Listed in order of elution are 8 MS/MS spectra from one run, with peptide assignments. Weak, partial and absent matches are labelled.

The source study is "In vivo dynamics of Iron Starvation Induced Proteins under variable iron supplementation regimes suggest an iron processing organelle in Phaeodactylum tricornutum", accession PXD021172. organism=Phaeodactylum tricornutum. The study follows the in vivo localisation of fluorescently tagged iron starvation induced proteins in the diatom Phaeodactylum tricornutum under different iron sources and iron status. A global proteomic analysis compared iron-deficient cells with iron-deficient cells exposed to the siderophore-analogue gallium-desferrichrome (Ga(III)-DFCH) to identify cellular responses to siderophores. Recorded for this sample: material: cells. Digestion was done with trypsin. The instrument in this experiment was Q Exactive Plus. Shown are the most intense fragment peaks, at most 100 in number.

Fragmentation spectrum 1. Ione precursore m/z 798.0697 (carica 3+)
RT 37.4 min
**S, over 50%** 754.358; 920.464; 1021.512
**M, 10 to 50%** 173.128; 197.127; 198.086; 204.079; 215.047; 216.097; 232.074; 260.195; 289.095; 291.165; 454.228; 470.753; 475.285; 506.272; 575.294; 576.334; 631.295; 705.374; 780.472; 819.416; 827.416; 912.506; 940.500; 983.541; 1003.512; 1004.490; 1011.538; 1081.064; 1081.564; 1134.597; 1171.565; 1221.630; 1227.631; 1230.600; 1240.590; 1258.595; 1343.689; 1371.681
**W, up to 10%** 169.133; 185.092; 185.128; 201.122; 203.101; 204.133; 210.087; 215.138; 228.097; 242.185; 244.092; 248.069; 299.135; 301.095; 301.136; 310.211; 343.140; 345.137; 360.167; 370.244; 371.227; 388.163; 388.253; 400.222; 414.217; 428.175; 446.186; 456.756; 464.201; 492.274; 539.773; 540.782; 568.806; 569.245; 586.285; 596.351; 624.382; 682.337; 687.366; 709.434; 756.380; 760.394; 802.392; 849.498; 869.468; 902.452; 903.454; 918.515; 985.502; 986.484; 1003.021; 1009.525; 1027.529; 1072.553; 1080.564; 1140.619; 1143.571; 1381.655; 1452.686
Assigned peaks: {"260.195": "y2", "388.253": "y3", "475.285": "y4", "576.334": "y5", "705.374": "y6", "819.416": "y7", "920.464": "y8", "1021.512": "y9", "1134.597": "y10", "1221.630": "y11", "1381.655": "y12", "1452.686": "y13", "1003.021": "y18^2", "1081.064": "y20^2", "232.074": "b2", "289.095": "b3", "388.163": "b4", "631.295": "b6", "827.416": "b8", "940.500": "b9", "470.753": "b9^2", "1011.538": "b10", "506.272": "b10^2", "1171.565": "b11", "586.285": "b11^2", "1258.595": "b12", "1371.681": "b13", "242.185": "y2-H2O", "370.244": "y3-H2O", "371.227": "y3-NH3", "687.366": "y6-H2O", "802.392": "y7-NH3", "902.452": "y8-H2O", "1004.490": "y9-NH3", "1072.553": "y20-NH3^2", "1240.590": "b12-H2O", "204.079": "a2", "360.167": "a4", "912.506": "a9", "983.541": "a10", "1143.571": "a11", "1230.600": "a12", "1343.689": "a13", "169.133": "internal-PV-CO", "173.128": "internal-SI-CO", "185.092": "internal-TT-H2O", "185.128": "internal-IA", "197.127": "internal-PV", "198.086": "internal-TN-H2O", "201.122": "internal-SI", "203.101": "internal-TT", "215.138": "internal-IT", "216.097": "internal-TN", "244.092": "internal-NE", "248.069": "internal-C[Carbamidomethyl]S", "310.211": "internal-PVI", "345.137": "internal-TNE", "446.186": "internal-TTNE", "1081.564": "y20^2 isotope"}
Ranking:
- AC[Carbamidomethyl]GVSRPVIAC[Carbamidomethyl]SITTNETSQLK, 0.99

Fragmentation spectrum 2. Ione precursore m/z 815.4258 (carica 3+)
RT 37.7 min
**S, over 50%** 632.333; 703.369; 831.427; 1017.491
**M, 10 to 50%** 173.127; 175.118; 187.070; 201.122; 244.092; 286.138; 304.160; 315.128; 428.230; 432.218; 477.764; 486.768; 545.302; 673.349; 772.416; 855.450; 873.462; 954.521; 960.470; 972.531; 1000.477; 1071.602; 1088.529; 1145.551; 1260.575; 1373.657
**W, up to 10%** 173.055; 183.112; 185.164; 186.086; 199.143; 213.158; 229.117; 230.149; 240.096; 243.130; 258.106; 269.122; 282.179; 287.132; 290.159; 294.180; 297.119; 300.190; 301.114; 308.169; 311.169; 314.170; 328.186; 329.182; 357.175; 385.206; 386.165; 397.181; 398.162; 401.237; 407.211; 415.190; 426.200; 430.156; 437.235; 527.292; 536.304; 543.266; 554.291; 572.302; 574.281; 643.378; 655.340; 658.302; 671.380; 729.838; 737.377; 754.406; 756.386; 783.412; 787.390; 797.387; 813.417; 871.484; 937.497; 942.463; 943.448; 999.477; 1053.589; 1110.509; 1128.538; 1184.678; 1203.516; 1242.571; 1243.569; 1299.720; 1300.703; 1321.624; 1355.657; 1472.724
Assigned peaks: {"175.118": "y1", "304.160": "y2", "432.218": "y3", "545.302": "y4", "632.333": "y5", "703.369": "y6", "831.427": "y7", "960.470": "y8", "1017.491": "y9", "1088.529": "y10", "1145.551": "y11", "1260.575": "y12", "1373.657": "y13", "1472.724": "y14", "201.122": "b2", "300.190": "b3", "401.237": "b4", "643.378": "b6", "772.416": "b7", "873.462": "b8", "437.235": "b8^2", "972.531": "b9", "486.768": "b9^2", "1071.602": "b10", "536.304": "b10^2", "1184.678": "b11", "1299.720": "b12", "287.132": "y2-NH3", "415.190": "y3-NH3", "527.292": "y4-H2O", "813.417": "y7-H2O", "407.211": "y7-H2O^2", "942.463": "y8-H2O", "943.448": "y8-NH3", "999.477": "y9-H2O", "1242.571": "y12-H2O", "1355.657": "y13-H2O", "183.112": "b2-H2O", "282.179": "b3-H2O", "754.406": "b7-H2O", "855.450": "b8-H2O", "428.230": "b8-H2O^2", "954.521": "b9-H2O", "477.764": "b9-H2O^2", "1053.589": "b10-H2O", "173.127": "a2", "173.055": "internal-DG", "185.164": "internal-VL-CO", "186.086": "internal-GAG", "187.070": "internal-GE", "199.143": "internal-VV", "213.158": "internal-VL", "229.117": "internal-LD", "230.149": "internal-TK", "240.096": "internal-EQ-H2O", "244.092": "internal-NE", "258.106": "internal-EQ", "286.138": "internal-LDG", "297.119": "internal-GEQ-H2O", "301.114": "internal-DGAG", "311.169": "internal-SIQ-H2O", "315.128": "internal-GEQ", "328.186": "internal-VLD", "329.182": "internal-SIQ", "357.175": "internal-LDGA", "385.206": "internal-VLDG", "386.165": "internal-AGEQ", "1243.569": "y12-H2O isotope"}
Ranking:
- VTVTKNETVVLDGAGEQASIQER, 0.99

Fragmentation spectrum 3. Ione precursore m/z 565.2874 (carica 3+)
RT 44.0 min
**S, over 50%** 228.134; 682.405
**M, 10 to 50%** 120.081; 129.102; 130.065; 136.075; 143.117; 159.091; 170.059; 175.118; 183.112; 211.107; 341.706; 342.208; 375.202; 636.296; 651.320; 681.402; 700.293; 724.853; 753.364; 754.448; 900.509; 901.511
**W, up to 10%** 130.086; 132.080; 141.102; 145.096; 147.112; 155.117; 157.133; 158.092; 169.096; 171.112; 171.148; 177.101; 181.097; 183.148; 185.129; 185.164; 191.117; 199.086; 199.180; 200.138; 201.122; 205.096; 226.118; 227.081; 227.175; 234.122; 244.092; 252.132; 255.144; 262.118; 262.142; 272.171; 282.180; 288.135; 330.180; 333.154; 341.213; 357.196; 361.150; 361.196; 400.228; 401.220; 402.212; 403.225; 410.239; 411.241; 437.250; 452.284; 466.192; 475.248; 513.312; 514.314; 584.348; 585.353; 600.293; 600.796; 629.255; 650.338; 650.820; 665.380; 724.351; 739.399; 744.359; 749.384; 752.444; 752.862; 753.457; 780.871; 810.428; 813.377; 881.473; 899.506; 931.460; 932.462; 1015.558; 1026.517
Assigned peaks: {"147.112": "y1", "262.142": "y2", "466.192": "y4", "629.255": "y5", "700.293": "y6", "813.377": "y7", "227.175": "b2", "341.213": "b3", "739.399": "b7", "810.428": "b8", "881.473": "b9", "129.102": "y1-H2O", "130.086": "y1-NH3", "636.296": "y6-CH4SO", "749.384": "y7-CH4SO", "199.180": "a2", "136.075": "imm(Y)"}
Ranking:
- IINEPTAAAIAYGM[Oxidation]DK, 0.90
Looks chimeric with: LNFAPAIQPR (2+, m/z 563.82): y1 175.118, b2 228.134, y2 272.171, b3 375.202, y3 400.228, y4 513.312, y5 584.348, y6 681.402, y8 899.506

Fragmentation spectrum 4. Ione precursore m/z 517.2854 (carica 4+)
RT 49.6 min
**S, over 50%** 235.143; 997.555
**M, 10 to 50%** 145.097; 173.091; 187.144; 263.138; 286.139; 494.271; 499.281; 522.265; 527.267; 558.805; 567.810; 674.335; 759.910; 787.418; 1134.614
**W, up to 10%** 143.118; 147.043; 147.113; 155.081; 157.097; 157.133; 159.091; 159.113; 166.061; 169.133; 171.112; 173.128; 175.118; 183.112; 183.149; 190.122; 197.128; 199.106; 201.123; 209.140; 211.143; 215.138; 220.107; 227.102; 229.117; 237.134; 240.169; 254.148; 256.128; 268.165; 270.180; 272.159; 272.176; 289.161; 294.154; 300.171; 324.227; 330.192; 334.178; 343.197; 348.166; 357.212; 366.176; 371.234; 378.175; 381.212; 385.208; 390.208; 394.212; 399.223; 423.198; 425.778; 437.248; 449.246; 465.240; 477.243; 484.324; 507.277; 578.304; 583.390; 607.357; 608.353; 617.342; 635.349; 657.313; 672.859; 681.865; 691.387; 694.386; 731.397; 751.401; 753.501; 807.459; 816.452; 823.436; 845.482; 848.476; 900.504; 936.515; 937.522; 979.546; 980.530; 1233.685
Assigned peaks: {"175.118": "y1", "289.161": "y2", "390.208": "y3", "527.267": "y4", "674.335": "y5", "787.418": "y6", "394.212": "y6^2", "900.504": "y7", "997.555": "y8", "499.281": "y8^2", "1134.614": "y9", "567.810": "y9^2", "1233.685": "y10", "617.342": "y10^2", "681.865": "y11^2", "731.397": "y12^2", "759.910": "y13^2", "816.452": "y14^2", "263.138": "b2", "334.178": "b3", "657.313": "y5-NH3", "385.208": "y6-H2O^2", "979.546": "y8-H2O", "980.530": "y8-NH3", "558.805": "y9-H2O^2", "672.859": "y11-H2O^2", "751.401": "y13-NH3^2", "235.143": "a2", "143.118": "internal-VA-CO", "145.097": "internal-AT-CO", "155.081": "internal-AT-H2O", "157.097": "internal-GV", "171.112": "internal-VA", "173.091": "internal-AT", "183.149": "internal-PL-CO", "187.144": "internal-TL-CO", "197.128": "internal-TL-H2O", "201.123": "internal-VE-CO", "209.140": "internal-VH-CO", "211.143": "internal-PL", "215.138": "internal-TL", "229.117": "internal-VE", "237.134": "internal-VH", "254.148": "internal-VAT-H2O", "270.180": "internal-LGV", "272.159": "internal-VAT", "286.139": "internal-GVE", "324.227": "internal-PLL", "343.197": "internal-ATLG", "348.166": "internal-EVH-H2O", "366.176": "internal-EVH", "399.223": "internal-LGVE", "465.240": "internal-VEVH", "608.353": "internal-PLLFH"}
Ranking:
- YVATLGVEVHPLLFHTNR, 0.99

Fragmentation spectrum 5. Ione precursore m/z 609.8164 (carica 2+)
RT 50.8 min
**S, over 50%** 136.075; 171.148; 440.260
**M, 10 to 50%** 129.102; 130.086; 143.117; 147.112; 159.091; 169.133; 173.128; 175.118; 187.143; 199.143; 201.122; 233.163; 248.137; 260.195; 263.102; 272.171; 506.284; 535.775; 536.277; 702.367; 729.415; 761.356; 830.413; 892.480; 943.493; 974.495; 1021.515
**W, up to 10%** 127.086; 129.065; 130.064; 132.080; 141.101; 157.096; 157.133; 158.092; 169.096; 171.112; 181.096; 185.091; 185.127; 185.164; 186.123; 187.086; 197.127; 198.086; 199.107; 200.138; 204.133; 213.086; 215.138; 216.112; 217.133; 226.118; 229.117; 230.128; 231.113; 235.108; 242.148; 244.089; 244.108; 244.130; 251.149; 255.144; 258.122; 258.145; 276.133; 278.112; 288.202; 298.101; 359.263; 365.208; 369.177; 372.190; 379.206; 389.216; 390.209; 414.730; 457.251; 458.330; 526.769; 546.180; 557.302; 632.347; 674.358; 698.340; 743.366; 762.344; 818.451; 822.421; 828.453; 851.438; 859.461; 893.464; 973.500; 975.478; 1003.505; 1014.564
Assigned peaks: {"175.118": "y1", "272.171": "y2", "440.260": "y4", "830.413": "y7", "943.493": "y8", "276.133": "b2", "389.216": "b3", "158.092": "y1-NH3", "255.144": "y2-NH3", "258.122": "b2-H2O", "372.190": "b3-NH3", "761.356": "b6-H2O", "762.344": "b6-NH3", "248.137": "a2"}
Ranking:
- QFLQFDPAPR, 0.99

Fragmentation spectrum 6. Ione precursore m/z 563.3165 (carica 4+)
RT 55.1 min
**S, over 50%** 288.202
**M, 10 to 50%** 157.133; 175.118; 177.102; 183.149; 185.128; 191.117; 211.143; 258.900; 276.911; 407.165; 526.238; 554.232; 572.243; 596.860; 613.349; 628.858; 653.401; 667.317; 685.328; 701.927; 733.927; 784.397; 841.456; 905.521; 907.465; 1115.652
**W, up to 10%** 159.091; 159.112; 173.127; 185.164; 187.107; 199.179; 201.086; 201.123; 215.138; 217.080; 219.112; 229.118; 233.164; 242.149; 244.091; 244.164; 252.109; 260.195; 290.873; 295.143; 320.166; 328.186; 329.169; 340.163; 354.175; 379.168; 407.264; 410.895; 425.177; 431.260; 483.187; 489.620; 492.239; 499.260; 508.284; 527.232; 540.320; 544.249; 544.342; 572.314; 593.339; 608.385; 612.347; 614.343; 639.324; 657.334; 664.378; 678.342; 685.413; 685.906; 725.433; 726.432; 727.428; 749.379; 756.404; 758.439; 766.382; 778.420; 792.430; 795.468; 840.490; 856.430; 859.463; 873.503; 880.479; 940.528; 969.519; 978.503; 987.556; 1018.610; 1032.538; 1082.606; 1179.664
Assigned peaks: {"175.118": "y1", "288.202": "y2", "859.463": "y7", "508.284": "y8^2", "572.314": "y9^2", "628.858": "y10^2", "733.927": "y12^2", "489.620": "y12^3", "425.177": "b4", "572.243": "b5", "685.328": "b6", "784.397": "b7", "795.468": "y7-CH4SO", "841.456": "y7-H2O", "540.320": "y9-CH4SO^2", "596.860": "y10-CH4SO^2", "701.927": "y12-CH4SO^2", "407.165": "b4-H2O", "554.232": "b5-H2O", "667.317": "b6-H2O", "766.382": "b7-H2O", "544.249": "a5", "657.334": "a6", "756.404": "a7", "608.385": "internal-PIIQR"}
Ranking:
- EGTHFLVPIIQRPVIM[Oxidation]DIR, 0.50
- EGTHFIVPIIQRPVIM[Oxidation]DIR, 0.50
These differ only by I and L, which have the same mass.
Looks chimeric with: RPFGVGLLVASVDTTR (3+, m/z 563.32): y4 492.239, b6 614.343, y6 678.342, y7 749.379

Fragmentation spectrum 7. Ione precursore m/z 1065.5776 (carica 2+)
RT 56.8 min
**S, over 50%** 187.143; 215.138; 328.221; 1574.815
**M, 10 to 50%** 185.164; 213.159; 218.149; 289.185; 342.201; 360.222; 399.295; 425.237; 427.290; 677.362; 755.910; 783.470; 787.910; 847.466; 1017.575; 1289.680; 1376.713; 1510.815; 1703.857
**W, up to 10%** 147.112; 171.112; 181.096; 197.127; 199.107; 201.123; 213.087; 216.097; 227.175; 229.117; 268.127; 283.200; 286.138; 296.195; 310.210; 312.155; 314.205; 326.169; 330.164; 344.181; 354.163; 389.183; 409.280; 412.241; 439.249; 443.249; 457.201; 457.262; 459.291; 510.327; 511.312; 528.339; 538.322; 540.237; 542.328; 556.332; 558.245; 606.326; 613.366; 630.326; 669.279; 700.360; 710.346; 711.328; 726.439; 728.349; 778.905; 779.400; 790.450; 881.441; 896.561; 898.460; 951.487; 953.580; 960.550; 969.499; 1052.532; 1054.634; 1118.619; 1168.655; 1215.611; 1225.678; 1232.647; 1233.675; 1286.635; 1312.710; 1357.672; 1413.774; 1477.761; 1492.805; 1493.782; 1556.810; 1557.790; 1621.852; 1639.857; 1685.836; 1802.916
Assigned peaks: {"147.112": "y1", "218.149": "y2", "289.185": "y3", "360.222": "y4", "459.291": "y5", "606.326": "y6", "677.362": "y7", "790.450": "y8", "847.466": "y9", "960.550": "y10", "1017.575": "y11", "1118.619": "y12", "1289.680": "y14", "1376.713": "y15", "1477.761": "y16", "1574.815": "y17", "787.910": "y17^2", "1703.857": "y18", "1802.916": "y19", "215.138": "b2", "328.221": "b3", "427.290": "b4", "556.332": "b5", "201.123": "y2-NH3", "542.328": "y6-CH4SO", "613.366": "y7-CH4SO", "783.470": "y9-CH4SO", "953.580": "y11-CH4SO", "1168.655": "y13-CH4SO", "1225.678": "y14-CH4SO", "1312.710": "y15-CH4SO", "1510.815": "y17-CH4SO", "1556.810": "y17-H2O", "1557.790": "y17-NH3", "755.910": "y17-CH4SO^2", "778.905": "y17-H2O^2", "779.400": "y17-NH3^2", "1639.857": "y18-CH4SO", "1685.836": "y18-H2O", "197.127": "b2-H2O", "310.210": "b3-H2O", "409.280": "b4-H2O", "538.322": "b5-H2O", "187.143": "a2", "399.295": "a4", "528.339": "a5", "171.112": "internal-GI", "181.096": "internal-PT-H2O", "185.164": "internal-LV-CO", "199.107": "internal-PT", "213.159": "internal-LV", "216.097": "internal-NT", "227.175": "internal-IL", "229.117": "internal-VE", "268.127": "internal-PTS-H2O", "286.138": "internal-PTS", "326.169": "internal-VEP", "342.201": "internal-LVE", "389.183": "internal-GLAM[Oxidation]", "457.201": "internal-PTSGN", "558.245": "internal-PTSGNT"}
Ranking:
- TILVEPTSGNTGIGLAM[Oxidation]VAAAK, 0.99

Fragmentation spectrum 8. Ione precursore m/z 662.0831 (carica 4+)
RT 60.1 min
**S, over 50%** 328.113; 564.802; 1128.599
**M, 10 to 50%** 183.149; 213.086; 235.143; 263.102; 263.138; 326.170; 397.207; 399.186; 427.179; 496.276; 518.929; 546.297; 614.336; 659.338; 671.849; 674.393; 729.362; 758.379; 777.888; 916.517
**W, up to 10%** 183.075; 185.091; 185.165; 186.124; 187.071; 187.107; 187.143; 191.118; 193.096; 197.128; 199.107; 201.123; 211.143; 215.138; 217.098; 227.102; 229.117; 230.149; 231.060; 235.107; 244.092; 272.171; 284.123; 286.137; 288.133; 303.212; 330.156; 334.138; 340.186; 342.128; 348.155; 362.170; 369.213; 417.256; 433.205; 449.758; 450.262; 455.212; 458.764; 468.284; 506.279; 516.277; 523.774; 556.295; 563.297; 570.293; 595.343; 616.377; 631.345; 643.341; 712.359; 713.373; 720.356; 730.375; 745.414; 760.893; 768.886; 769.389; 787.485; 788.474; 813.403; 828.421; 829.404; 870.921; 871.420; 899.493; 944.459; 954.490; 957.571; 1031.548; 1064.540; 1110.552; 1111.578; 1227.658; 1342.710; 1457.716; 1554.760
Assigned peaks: {"303.212": "y2", "417.256": "y3", "546.297": "y4", "674.393": "y5", "916.517": "y7", "458.764": "y7^2", "1031.548": "y8", "516.277": "y8^2", "1128.599": "y9", "564.802": "y9^2", "1227.658": "y10", "614.336": "y10^2", "671.849": "y11^2", "1457.716": "y12", "729.362": "y12^2", "1554.760": "y13", "777.888": "y13^2", "518.929": "y13^3", "813.403": "y14^2", "870.921": "y15^2", "944.459": "y16^2", "263.138": "b2", "659.338": "b6", "899.493": "y7-NH3", "449.758": "y7-H2O^2", "1111.578": "y9-NH3", "720.356": "y12-H2O^2", "768.886": "y13-H2O^2", "570.293": "b5-H2O", "235.143": "a2", "631.345": "a6", "183.149": "internal-PL-CO", "185.091": "internal-PD-CO", "187.071": "internal-DA", "197.128": "internal-VP", "201.123": "internal-LD-CO", "211.143": "internal-PL", "213.086": "internal-PD", "229.117": "internal-LD", "231.060": "internal-DD", "235.107": "internal-FD-CO", "244.092": "internal-EN", "263.102": "internal-FD", "284.123": "internal-DAP", "286.137": "internal-DAV", "326.170": "internal-PLD", "328.113": "internal-PDD", "334.138": "internal-FDA", "342.128": "internal-PDE", "362.170": "internal-VFD", "397.207": "internal-PLDA", "427.179": "internal-PDDV", "433.205": "internal-DAVF", "455.212": "internal-PDEI", "496.276": "internal-PLDAV", "643.341": "internal-PLDAVF", "769.389": "y13-H2O^2 isotope", "871.420": "y15^2 isotope"}
Ranking:
- VYPLDAVFDAPDDVPDEIKENKR, 0.99